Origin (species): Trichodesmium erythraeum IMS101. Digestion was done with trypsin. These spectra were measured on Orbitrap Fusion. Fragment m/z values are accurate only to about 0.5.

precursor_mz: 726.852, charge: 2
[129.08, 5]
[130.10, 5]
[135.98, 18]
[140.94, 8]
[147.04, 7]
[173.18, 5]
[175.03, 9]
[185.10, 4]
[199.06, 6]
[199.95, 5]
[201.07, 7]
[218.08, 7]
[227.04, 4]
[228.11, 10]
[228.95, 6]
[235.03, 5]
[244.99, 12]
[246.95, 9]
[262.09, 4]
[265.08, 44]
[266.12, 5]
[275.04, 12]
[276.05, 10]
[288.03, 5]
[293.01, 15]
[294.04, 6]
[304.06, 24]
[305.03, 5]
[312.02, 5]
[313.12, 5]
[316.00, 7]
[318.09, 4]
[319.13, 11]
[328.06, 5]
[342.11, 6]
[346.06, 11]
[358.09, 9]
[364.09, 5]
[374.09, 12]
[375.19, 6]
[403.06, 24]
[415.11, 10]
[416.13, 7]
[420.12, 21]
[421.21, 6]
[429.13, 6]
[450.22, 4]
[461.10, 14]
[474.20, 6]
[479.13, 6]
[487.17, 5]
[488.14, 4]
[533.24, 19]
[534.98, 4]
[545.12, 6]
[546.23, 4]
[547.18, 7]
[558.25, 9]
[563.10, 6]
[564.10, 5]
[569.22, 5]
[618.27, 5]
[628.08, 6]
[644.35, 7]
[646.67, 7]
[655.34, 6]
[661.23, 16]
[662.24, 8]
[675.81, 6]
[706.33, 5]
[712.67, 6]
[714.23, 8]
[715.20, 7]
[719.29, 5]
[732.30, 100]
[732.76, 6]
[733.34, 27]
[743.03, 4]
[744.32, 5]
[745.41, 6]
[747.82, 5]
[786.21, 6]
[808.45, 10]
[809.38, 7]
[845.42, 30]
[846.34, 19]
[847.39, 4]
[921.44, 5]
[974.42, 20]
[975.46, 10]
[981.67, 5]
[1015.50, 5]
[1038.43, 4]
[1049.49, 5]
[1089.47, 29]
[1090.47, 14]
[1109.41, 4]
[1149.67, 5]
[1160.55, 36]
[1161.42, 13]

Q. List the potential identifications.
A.
#1 EYADEIAQITGSR: 99%

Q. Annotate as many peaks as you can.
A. 135.98 (imm Y) | 175.03 (y1) | 244.99 (y2-NH3) | 262.09 (y2) | 265.08 (a2) | 275.04 (b2-H2O) | 293.01 (b2) | 319.13 (y3) | 346.06 (b3-H2O) | 364.09 (b3) | 403.06 (y4-NH3) | 420.12 (y4) | 421.21 (y4+i) | 461.10 (b4-H2O) | 479.13 (b4) | 533.24 (y5) | 661.23 (y6) | 714.23 (y7-H2O) | 732.30 (y7) | 845.42 (y8) | 846.34 (y8+i) | 974.42 (y9) | 975.46 (y9+i) | 1089.47 (y10) | 1090.47 (y10+i) | 1160.55 (y11) | 1161.42 (y11+i)